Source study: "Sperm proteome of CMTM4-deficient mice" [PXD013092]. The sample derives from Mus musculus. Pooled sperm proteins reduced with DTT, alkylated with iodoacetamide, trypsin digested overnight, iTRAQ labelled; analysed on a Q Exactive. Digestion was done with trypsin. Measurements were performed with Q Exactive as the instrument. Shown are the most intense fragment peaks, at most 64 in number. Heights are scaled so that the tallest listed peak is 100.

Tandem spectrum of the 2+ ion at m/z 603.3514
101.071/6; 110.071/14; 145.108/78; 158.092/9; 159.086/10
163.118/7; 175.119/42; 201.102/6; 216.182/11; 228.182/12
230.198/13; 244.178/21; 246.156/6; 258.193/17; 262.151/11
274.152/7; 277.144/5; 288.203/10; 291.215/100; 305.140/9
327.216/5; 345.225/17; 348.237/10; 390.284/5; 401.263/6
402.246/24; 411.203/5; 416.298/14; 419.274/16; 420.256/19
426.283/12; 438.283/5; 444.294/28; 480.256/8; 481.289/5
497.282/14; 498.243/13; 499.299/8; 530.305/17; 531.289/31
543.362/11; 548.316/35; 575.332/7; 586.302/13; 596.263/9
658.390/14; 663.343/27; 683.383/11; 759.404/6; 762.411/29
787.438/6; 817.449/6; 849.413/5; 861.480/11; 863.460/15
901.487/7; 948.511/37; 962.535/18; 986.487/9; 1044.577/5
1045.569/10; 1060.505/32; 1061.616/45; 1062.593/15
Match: (itraq4)-LSVVDQEK(itraq4), 99%
Theoretical neutral mass: 1204.6907 Da; Mass error: -2.0 ppm; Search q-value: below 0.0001; From protein: Beta-enolase (Eno3, P21550); Residues: 82-89; Organism: Mus musculus; Neutral mass: 1204.688 Da
Annotation:
imm(Q): 101.071
cleaved tag: 145.108
a1: 230.198
b1: 258.193
y1: 291.215
b2-H2O: 327.216
b2: 345.225
y2-H2O: 402.246
a3: 416.298
y2: 420.256
b3-H2O: 426.283
b3: 444.294
y3-H2O: 530.305
y3-NH3: 531.289
b4: 543.362
y3: 548.316
b5: 658.390
y4: 663.343
y5: 762.411
y6: 861.480
y7: 948.511